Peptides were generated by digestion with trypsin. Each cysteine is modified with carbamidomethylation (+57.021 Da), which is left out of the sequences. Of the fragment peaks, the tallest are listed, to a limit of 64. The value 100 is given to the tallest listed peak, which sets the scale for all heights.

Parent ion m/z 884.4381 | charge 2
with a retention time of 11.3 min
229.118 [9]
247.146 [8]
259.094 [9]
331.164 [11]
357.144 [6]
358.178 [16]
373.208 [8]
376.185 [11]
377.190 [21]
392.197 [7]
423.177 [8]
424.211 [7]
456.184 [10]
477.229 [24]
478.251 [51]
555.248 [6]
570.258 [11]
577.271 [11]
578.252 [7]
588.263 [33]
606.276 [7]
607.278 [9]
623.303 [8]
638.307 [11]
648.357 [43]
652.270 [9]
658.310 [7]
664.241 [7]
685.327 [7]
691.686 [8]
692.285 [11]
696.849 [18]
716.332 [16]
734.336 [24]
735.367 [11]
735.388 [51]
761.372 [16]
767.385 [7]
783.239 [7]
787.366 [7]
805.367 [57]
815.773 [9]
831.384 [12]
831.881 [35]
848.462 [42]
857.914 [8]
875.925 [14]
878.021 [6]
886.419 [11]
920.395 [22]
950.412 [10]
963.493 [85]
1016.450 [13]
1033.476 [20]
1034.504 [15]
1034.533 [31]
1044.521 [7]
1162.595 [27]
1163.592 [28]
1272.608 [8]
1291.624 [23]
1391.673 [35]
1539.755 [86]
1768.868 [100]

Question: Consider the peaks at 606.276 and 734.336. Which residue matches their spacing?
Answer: The difference is 128.060, which corresponds to glutamine (Q), residue mass 128.059.

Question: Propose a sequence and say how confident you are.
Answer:
1) EVFTEQADLSGITETK	confident

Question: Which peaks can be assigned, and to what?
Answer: 229.118 -> b2, 247.146 -> int(VF), 358.178 -> b3-H2O, 376.185 -> b3, 477.229 -> b4, 478.251 -> y4, 588.263 -> b5-H2O, 606.276 -> b5, 648.357 -> y6, 696.849 -> y13^2, 716.332 -> b6-H2O, 734.336 -> b6, 735.388 -> y7, 761.372 -> y14-H2O^2, 787.366 -> b7-H2O, 805.367 -> b7, 848.462 -> y8, 875.925 -> prec-NH3^2, 920.395 -> b8, 963.493 -> y9, 1016.450 -> b9-NH3, 1033.476 -> b9, 1034.533 -> y10, 1162.595 -> y11, 1163.592 -> y11 M+1, 1272.608 -> b12-H2O, 1291.624 -> y12, 1391.673 -> b13, 1539.755 -> y14

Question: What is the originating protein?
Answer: Serine protease inhibitor A3K (Serpina3k, P07759), residues 335 to 350.

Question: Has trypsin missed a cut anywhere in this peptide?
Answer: The peptide contains none.